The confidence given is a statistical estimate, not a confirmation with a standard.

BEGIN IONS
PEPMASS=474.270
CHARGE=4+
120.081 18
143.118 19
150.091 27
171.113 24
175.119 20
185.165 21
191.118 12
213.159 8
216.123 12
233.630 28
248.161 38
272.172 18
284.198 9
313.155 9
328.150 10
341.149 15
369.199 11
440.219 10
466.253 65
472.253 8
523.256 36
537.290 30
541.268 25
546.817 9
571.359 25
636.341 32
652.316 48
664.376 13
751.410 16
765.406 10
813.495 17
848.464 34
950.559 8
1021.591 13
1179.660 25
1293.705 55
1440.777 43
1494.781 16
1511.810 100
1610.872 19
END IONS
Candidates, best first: {"VALVAFNSAAHNKPSLVR": "99%"}
Calculated mass: 1893.0585 Da; Explained intensity: 47%; Bonds covered: 12 of 17; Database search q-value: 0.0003; Organism: Trichoplusia ni; Neutral mass: 1893.051 Da; Order not fixed by the main ion series: V1-A2, N12-K13, P14-V17
Explained peaks: 175.119 -> y1+ +R | 571.359 -> y5+ | 813.495 -> y7+ +NK | 950.559 -> y8+ +H | 1021.591 -> y9+ +A | 546.817 -> y10++ +A | 1179.660 -> y11+ +S | 1293.705 -> y12+ +N | 1440.777 -> y13+ +F | 1511.810 -> y14+ +A | 1610.872 -> y15+ +V | 171.113 -> b2+ +VA | 284.198 -> b3+ +L | 1494.781 -> y14-NH3+ | 143.118 -> a2+ | 185.165 -> LV-CO internal | 213.159 -> LV internal | 120.081 -> immonium F

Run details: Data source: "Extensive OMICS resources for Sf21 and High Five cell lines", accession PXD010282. The study's record names Spodoptera frugiperda and Trichoplusia ni. Sample conditions: strain: High Five; material: cells; extract: tryptic peptides, high pH reversed-phase prefractionated; method: MaxQuant Andromeda peak list, HCD FTMS. The digest was prepared with trypsin. Note that fragments of known charge are reported as if singly charged.